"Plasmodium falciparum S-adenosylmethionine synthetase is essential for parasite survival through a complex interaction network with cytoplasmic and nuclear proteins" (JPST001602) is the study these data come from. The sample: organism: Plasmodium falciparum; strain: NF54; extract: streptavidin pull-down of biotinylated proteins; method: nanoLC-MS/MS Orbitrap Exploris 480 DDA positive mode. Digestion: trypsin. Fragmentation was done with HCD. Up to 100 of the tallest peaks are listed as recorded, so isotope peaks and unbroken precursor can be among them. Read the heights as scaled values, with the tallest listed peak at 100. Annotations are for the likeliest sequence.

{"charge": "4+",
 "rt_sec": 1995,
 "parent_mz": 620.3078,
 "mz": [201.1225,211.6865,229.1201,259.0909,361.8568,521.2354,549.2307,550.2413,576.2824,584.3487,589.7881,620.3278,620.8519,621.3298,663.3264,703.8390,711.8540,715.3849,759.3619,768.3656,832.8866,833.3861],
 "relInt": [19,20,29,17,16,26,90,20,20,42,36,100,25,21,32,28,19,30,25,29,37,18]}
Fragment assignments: 584.3487 b5; 832.8866 y14^2; 589.7881 y10^2; 663.3264 y5; 715.3849 b6; 229.1201 ID internal; 768.3656 y13^2; 703.8390 y12^2; 759.3619 y13-H2O^2; 201.1225 ID-CO internal; 833.3861 y14^2 13C
Candidates:
- KIDNLMVEELDGSKNEWGWSK, 0.90
PTMs: none; Chemical formula: C109H168N28O36S; Calculated mass: 2477.1897 Da; Share of listed intensity explained: 46%; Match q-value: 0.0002; Measured neutral mass: 2477.202 Da; Order not fixed by the main ion series: K1-L5, L10-D11, G12-E16, W17-K21